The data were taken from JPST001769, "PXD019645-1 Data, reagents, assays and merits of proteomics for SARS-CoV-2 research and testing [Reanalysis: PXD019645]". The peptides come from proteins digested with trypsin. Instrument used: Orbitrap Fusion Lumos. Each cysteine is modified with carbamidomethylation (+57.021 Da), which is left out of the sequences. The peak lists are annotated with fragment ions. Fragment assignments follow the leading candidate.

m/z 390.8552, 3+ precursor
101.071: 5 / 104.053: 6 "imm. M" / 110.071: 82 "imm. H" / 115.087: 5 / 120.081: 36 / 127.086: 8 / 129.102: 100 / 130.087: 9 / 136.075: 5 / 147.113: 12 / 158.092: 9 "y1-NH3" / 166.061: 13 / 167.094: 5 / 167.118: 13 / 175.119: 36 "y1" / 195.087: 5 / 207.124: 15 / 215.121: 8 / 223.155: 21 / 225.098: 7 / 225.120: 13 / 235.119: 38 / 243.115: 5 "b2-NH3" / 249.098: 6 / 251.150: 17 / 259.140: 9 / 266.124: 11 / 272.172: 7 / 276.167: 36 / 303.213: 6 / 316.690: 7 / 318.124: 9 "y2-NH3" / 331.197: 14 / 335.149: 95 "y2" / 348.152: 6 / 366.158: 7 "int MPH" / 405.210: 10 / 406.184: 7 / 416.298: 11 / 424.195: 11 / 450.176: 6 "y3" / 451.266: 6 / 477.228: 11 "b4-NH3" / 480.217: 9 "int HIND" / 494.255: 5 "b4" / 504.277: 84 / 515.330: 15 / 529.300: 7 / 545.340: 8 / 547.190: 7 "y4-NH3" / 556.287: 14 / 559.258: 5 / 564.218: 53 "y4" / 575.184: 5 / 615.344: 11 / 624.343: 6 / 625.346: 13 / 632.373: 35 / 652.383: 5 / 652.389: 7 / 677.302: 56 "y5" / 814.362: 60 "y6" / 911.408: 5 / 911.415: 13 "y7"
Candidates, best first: {"KMPHINDCR": 0.99}
Modified residues: only the fixed ones; Bonds covered: 7 of 8; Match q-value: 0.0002; Residues whose order the peaks leave open: K1-M2